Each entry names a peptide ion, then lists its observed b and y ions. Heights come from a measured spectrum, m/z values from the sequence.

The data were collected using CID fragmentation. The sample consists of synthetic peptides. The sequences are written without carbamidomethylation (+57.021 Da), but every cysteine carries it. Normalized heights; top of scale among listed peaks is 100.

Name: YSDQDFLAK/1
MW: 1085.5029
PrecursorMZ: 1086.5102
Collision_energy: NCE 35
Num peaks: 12
331.234 10 y(3)
366.130 5 b(3)
478.302 68 y(4)
494.188 12 b(4)
593.329 26 y(5)
609.215 25 b(5)
721.388 100 y(6)
756.284 22 b(6)
836.415 30 y(7)
869.368 54 b(7)
923.447 20 y(8)
940.405 52 b(8)

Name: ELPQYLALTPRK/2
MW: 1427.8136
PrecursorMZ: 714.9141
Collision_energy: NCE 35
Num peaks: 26
243.134 1 b(2)
303.214 1 y(2)
340.187 1 b(3)
343.221 1 y(6)++
400.267 7 y(3)
468.245 1 b(4)
481.295 1 y(8)++
501.314 13 y(4)
545.324 1 y(9)++
593.851 100 y(10)++
614.398 10 y(5)
631.309 2 b(5)
641.861 1 b(11)++
650.393 7 y(11)++
685.436 15 y(6)
744.393 3 b(6)
798.520 10 y(7)
815.430 4 b(7)
928.514 5 b(8)
961.583 8 y(8)
1029.562 2 b(9)
1089.641 1 y(9)
1126.614 1 b(10)
1186.694 6 y(10)
1282.715 1 b(11)
1299.778 1 y(11)

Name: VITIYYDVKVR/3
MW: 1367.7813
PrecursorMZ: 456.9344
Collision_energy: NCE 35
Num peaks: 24
175.119 1 y(1)
201.645 1 y(3)++
213.160 15 b(2)
251.179 11 y(4)++
274.187 1 y(2)
308.692 1 y(5)++
314.207 2 b(3)
390.224 1 y(6)++
402.282 1 y(3)
427.292 1 b(4)
471.756 9 y(7)++
501.351 1 y(4)
528.298 5 y(8)++
578.822 100 y(9)++
590.355 1 b(5)
597.842 1 b(10)++
616.378 1 y(5)
635.364 6 y(10)++
753.418 1 b(6)
779.441 1 y(6)
868.445 1 b(7)
942.504 1 y(7)
967.513 1 b(8)
1055.588 1 y(8)

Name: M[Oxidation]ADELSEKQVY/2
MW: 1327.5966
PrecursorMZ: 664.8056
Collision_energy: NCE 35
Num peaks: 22
219.080 1 b(2)
281.150 6 y(2)
334.107 2 b(3)
377.193 1 y(6)++
409.208 1 y(3)
460.705 1 b(8)++
463.149 4 b(4)
498.256 1 y(8)++
524.734 44 b(9)++
537.303 5 y(4)
574.269 100 b(10)++
576.233 8 b(5)
591.288 1 y(10)++
753.378 10 y(6)
792.308 6 b(7)
866.462 3 y(7)
920.403 8 b(8)
995.504 2 y(8)
1048.462 20 b(9)
1110.531 2 y(9)
1147.530 8 b(10)
1181.568 1 y(10)